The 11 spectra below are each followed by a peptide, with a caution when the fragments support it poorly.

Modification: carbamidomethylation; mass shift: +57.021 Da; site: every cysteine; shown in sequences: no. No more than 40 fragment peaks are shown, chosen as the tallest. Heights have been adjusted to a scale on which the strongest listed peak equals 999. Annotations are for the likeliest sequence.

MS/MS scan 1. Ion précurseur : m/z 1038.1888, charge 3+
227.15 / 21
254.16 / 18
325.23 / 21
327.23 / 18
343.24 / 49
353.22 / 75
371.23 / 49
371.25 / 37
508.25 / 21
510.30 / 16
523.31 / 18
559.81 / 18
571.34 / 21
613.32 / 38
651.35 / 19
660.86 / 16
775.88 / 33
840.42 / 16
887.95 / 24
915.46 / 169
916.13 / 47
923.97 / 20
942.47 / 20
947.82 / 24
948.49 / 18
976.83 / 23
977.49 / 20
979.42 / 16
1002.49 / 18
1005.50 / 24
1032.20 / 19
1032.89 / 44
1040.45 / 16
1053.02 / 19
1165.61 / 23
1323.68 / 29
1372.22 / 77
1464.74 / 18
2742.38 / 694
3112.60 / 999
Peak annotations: 254.16 b3-H2O, 353.22 b4-H2O, 371.23 b4, 651.35 b8-H2O, 840.42 b11, 887.95 y20(2+), 948.49 y8, 976.83 y35(3+), 1002.49 y23(2+), 1032.20 precursor-H2O(3+), 1165.61 y27(2+), 1464.74 y35(2+), 2742.38 y33
Interpretation: LASVPSGGGGGVAVASATSGGGGGGGAPAAESKKEEK
Reliability: about even

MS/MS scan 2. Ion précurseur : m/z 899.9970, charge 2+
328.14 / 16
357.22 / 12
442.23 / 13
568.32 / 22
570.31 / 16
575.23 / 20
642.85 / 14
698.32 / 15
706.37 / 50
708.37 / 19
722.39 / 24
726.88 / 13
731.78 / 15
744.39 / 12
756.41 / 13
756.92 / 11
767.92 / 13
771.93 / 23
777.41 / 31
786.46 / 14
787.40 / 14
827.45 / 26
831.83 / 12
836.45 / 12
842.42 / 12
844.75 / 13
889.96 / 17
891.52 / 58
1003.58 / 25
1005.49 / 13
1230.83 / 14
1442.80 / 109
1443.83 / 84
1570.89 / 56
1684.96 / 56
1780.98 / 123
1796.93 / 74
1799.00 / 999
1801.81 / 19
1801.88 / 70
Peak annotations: 357.22 b3, 706.37 y6, 777.41 y7, 891.52 b8-H2O, 1003.58 y9, 1442.80 y13, 1570.89 y14, 1799.00 precursor
Interpretation: DLKPDNLLIAHDGHIK
Reliability: highly likely
Explained intensity: 62%
Bond coverage: 5 of 15

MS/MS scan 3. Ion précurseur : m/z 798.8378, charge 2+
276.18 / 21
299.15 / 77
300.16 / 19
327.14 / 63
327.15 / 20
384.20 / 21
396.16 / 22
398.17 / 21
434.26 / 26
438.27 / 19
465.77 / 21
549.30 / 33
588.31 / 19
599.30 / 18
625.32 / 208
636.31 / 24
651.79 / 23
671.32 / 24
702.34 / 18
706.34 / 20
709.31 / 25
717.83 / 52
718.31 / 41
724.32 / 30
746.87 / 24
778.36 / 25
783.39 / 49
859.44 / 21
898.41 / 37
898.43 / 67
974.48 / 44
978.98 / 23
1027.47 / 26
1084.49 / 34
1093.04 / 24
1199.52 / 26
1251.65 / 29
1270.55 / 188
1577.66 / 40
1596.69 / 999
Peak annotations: 299.15 a2, 327.14 b2, 398.17 b3, 434.26 y3, 783.39 y6, 898.41 y7, 1027.47 y8, 1084.49 y9, 1199.52 y10, 1270.55 y11
Interpretation: YYADGEDAYDMRK
Reliability: almost certain
Explained intensity: 22%
Bond coverage: 7 of 12

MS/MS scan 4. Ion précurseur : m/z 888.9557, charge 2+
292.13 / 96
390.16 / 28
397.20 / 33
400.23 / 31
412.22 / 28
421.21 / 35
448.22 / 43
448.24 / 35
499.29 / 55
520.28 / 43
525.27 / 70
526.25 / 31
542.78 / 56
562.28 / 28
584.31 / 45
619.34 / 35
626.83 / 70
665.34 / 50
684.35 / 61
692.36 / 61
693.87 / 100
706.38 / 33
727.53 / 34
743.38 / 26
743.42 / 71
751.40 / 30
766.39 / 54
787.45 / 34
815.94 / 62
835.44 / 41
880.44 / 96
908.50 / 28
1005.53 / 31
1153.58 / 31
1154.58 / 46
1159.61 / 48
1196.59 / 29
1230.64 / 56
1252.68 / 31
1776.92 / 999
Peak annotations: 292.13 b3, 448.22 b5, 525.27 y4, 626.83 b13(2+), 665.34 y12(2+), 693.87 y13(2+), 880.44 precursor-NH3(2+), 908.50 y8, 1153.58 b12, 1159.61 y10, 1230.64 y11, 1776.92 precursor
Interpretation: FGSVGVAHNGNLVNYTK
Reliability: almost certain
Explained intensity: 60%
Bond coverage: 8 of 16

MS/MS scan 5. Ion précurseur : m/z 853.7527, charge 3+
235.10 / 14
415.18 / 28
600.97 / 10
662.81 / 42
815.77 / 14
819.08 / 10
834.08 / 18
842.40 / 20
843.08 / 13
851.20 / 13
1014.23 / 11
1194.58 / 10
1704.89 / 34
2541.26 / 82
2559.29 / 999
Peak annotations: none
Interpretation: NHYVEGGDAGNRENFINELVRR
Reliability: about even

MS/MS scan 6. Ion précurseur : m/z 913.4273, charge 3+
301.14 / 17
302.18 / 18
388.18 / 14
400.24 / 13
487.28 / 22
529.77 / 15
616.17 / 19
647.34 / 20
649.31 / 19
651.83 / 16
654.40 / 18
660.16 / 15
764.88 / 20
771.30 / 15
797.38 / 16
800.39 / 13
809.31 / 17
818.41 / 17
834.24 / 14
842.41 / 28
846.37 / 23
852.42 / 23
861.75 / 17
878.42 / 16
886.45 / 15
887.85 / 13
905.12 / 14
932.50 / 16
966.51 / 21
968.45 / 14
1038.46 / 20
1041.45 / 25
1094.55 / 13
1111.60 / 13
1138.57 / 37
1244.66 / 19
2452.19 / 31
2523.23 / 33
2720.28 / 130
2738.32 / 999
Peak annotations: 649.31 y5, 764.88 b14(2+), 800.39 b15(2+), 842.41 b16-NH3(2+), 886.45 b17(2+), 1038.46 y9, 1138.57 b11, 2452.19 y22, 2523.23 y23, 2738.32 precursor
Interpretation: SQAETGEIKGHYLNATAGTCEEMIK
Reliability: about even
Close rivals: SQAETGEIKGHYLNATAGTCEEMLK, about even

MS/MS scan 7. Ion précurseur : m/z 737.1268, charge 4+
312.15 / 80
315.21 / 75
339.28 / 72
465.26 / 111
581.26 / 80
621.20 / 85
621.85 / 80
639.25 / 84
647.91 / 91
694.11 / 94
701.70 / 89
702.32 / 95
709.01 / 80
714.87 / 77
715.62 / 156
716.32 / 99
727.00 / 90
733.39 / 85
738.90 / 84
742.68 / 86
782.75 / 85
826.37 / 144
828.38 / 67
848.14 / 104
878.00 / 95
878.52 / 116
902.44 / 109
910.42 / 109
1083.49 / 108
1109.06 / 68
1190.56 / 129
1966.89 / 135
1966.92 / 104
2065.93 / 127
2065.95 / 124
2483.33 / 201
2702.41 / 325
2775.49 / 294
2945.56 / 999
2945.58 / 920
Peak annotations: 315.21 y3, 647.91 y11(2+), 702.32 b13(2+), 826.37 b15(2+), 878.00 y15(2+), 1966.89 b17, 2065.93 b18, 2702.41 y23
Interpretation: TAAYGHFGRDDPDFTWEVVKPLKPKA
Reliability: about even

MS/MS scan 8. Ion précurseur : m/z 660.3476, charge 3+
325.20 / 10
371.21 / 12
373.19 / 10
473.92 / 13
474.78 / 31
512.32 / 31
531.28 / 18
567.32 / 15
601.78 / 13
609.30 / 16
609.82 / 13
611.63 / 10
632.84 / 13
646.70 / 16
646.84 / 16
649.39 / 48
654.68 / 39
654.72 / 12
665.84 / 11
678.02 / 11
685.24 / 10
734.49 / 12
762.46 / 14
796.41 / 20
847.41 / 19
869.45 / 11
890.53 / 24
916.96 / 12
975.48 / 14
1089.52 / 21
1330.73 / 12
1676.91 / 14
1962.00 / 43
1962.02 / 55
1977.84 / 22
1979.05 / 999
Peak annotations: 325.20 b5(2+), 512.32 b4, 609.30 y12(2+), 646.84 b11(2+), 649.39 b5, 654.68 precursor-NH3(3+), 665.84 y13(2+), 762.46 b6, 796.41 b14(2+), 847.41 y8, 890.53 b7, 916.96 b17(2+), 975.48 y9, 1089.52 y11, 1979.05 precursor
Interpretation: REILHIQGGQCGNQIGAK
Reliability: highly likely
Explained intensity: 78%
Bond coverage: 9 of 17

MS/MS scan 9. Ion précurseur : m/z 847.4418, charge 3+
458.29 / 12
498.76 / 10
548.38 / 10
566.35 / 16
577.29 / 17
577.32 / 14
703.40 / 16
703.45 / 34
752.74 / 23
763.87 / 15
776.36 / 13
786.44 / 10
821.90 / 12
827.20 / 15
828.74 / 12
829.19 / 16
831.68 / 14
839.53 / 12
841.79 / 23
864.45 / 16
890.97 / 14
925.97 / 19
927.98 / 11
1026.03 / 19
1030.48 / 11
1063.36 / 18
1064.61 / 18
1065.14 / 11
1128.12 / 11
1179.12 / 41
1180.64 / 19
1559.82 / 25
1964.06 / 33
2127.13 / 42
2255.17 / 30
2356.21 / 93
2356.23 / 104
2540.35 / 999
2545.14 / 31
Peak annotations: 577.29 b5, 703.45 y7, 925.97 y17(2+), 1964.06 y18, 2127.13 y19, 2255.17 y20, 2356.21 y21, 2540.35 precursor
Interpretation: AITQYIAHFYSDKGNQLVSLGSK
Reliability: about even

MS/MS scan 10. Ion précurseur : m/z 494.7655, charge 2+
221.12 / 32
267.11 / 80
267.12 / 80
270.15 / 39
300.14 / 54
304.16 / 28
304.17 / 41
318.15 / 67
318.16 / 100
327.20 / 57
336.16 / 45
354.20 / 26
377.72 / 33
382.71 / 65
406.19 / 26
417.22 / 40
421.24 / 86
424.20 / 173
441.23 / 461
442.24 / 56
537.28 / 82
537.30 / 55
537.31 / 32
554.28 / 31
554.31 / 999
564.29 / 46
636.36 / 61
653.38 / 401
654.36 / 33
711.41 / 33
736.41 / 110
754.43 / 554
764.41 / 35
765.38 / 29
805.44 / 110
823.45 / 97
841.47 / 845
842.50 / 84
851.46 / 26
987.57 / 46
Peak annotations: 267.11 int(HE), 304.17 y2, 318.15 b3-H2O, 327.20 y5(2+), 336.16 b3, 377.72 y6(2+), 417.22 b4-H2O, 421.24 y7(2+), 424.20 y3-NH3, 441.23 y3, 537.28 y4-NH3, 554.31 y4, 636.36 y5-NH3, 653.38 y5, 754.43 y6, 823.45 y7-H2O, 841.47 y7
Interpretation: FSTVIHER
Reliability: almost certain
Explained intensity: 78%
Bond coverage: 6 of 7

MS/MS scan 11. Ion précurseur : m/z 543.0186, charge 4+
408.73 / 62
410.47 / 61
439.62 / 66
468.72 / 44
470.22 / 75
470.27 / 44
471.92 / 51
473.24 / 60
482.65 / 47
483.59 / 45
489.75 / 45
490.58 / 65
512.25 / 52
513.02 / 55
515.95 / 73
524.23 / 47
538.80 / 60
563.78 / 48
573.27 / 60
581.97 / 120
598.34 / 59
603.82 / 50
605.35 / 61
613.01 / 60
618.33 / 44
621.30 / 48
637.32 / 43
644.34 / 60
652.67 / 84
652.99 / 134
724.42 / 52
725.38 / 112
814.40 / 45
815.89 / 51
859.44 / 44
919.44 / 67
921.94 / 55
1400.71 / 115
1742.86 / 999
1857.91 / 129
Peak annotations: 573.27 y9(2+), 618.33 y5, 637.32 y10(2+), 814.40 y13-H2O(2+), 919.44 y7, 1742.86 y14, 1857.91 y15
Interpretation: TIPDPEDKKPEDWDERAK
Reliability: highly likely
Explained intensity: 40%
Bond coverage: 6 of 17

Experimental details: The sample material stems from Arabidopsis thaliana. Sample conditions: material: seedlings; time: 10 days; extract: anti-GFP immunoprecipitation. For digestion, trypsin was used. Fragmentation by CID; spectra measured on timsTOF Pro.